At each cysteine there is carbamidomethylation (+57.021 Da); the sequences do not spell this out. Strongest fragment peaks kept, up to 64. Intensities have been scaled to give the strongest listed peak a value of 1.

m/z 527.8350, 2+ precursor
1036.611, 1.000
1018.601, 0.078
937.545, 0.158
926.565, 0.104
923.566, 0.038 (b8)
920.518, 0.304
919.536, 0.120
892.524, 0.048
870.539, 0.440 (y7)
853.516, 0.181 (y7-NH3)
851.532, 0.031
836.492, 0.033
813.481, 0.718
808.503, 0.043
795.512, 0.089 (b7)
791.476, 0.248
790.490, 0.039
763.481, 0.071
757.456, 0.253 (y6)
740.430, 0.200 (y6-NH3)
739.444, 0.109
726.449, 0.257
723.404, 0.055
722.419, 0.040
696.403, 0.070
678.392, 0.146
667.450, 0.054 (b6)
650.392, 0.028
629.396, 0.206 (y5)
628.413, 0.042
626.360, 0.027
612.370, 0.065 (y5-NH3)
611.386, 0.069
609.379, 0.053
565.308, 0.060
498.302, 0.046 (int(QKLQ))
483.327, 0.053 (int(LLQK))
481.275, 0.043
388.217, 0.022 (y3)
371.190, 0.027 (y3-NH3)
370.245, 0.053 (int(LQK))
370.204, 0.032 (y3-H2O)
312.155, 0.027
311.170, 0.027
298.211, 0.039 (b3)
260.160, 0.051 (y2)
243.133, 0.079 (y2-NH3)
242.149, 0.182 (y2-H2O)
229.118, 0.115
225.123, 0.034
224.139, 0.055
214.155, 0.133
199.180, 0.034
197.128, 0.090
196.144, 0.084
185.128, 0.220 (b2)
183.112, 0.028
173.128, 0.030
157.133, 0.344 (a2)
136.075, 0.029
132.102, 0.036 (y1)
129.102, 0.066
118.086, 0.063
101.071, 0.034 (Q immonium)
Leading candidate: ALLQKLQQL
Match confidence: firm
Formula: C48H87N13O13 | Mass error: +0.8 ppm | From protein: 5'-3' exonuclease PLD4 (PLD4, Q96BZ4) | Location: 159-167 | Observed mass: 1053.655 Da

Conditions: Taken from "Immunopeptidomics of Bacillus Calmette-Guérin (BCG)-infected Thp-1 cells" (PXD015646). Recorded for this sample: organism: Homo sapiens infected with Mycobacterium bovis BCG; strain: THP-1; material: macrophage-like cells (PMA-differentiated); treatment: infection with BCG-GFP; extract: HLA class I-bound peptides (W6/32 immunoprecipitation); fraction: pooled even HPLC fractions. The workflow contained no protease digestion step. Recorded on Orbitrap Fusion Lumos.